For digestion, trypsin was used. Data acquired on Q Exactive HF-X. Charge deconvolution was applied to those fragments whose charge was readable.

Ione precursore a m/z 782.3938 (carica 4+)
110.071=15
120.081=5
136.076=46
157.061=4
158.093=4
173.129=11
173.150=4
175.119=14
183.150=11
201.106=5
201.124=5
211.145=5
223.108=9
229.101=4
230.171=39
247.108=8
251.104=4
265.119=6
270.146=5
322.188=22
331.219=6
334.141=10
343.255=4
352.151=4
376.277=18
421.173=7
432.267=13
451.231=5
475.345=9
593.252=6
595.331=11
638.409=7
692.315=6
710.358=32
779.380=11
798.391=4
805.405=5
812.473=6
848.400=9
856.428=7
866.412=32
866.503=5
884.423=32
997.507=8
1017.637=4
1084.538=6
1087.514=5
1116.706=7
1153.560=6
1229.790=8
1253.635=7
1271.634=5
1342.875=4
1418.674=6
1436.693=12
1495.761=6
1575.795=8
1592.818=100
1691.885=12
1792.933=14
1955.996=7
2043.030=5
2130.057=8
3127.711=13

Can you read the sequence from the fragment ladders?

With a charge of 4+, the precursor at m/z 782.3938 amounts to 3125.546 Da as a neutral molecule.

y series, read from the C-terminus, starting from water plus a proton (19.018):
y1 175.119: +156.101 = R
y2 322.188: +147.069 = F
y3 451.231: +129.043 = E
y 1253.635: +802.404 = a gap that this step does not resolve
y 1495.761: +242.126 = a gap that may be E + L/I (this step gives no order)
y 1592.818: +97.057 = P
y 1691.885: +99.067 = V
y 1792.933: +101.048 = T
y 1955.996: +163.063 = Y
y 2043.030: +87.034 = S
y 2130.057: +87.027 = S
From: last y ion; to: whole peptide (MH+); difference: 996.50 = a gap that this step does not resolve

b ions in order from the N-terminus, measured from a proton (1.007):
b1 331.219: +330.212 = T with the terminal +229.16
b2 432.267: +101.048 = T
b3 595.331: +163.064 = Y
b4 710.358: +115.027 = D
b6 884.423: +174.065 = possibly S + S
b7 997.507: +113.084 = L/I
b8 1084.538: +87.031 = S

Putting the steps together: (+229.16)-TTYD<gap 174.065>LSSYTVP<gap 242.126><gap 802.404>EFR. This is not a full sequence. Leu and Ile weigh the same, so both are written L.

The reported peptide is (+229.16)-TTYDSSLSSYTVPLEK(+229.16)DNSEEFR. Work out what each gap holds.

174.065 Da is SS, whose residues add up to 174.064.
242.126 Da is LE, whose residues add up to 242.127.
802.404 Da is K(+229.16)DNSE, whose residues add up to 802.402.
The whole peptide comes to 3125.545 Da, against 3125.546 measured.

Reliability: 0.99
Assignments:
120.081 → immonium F
136.076 → immonium Y
158.093 → y1-NH3
173.129 → internal SL-CO
175.119 → y1
183.150 → internal PL-CO
201.124 → internal SL
211.145 → internal PL
223.108 → internal SY-CO
230.171 → whole tag
247.108 → internal TY-H2O
251.104 → internal SY
265.119 → internal TY
322.188 → y2
331.219 → b1
334.141 → internal SYT-H2O
352.151 → internal SYT
432.267 → b2
451.231 → y3
595.331 → b3
710.358 → b4
779.380 → b5-H2O
812.473 → internal PLEK(+229.16)D
856.428 → a6
866.412 → b6-H2O
884.423 → b6
997.507 → b7
1084.538 → b8
1153.560 → b9-H2O
1253.635 → y8
1495.761 → y10
1575.795 → y11-NH3
1592.818 → y11
1691.885 → y12
1792.933 → y13
1955.996 → y14
2043.030 → y15
2130.057 → y16